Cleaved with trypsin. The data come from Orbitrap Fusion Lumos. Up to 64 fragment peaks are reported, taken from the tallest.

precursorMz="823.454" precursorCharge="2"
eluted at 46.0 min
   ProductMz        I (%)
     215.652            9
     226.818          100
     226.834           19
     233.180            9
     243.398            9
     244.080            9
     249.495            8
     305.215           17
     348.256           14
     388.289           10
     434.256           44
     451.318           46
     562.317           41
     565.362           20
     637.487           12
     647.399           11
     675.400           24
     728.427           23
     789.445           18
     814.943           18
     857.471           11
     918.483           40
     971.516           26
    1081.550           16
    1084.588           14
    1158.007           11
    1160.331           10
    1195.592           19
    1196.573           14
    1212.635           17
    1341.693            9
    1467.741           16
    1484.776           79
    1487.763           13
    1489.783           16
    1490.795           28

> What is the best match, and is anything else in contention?
(+304.21)-EQINQ(+0.98)YNK(+304.21)
How sure: 99%

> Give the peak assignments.
tag ion 305.22; b1 434.26; y1 451.32; b2 562.32; y2 565.36; a3 647.40; b3 675.40; y3 728.43; b4 789.45; parent-NH3^2 814.94; y4 857.47; b5 918.48; y5 971.52; b6 1081.55; y6 1084.59; b7 1195.59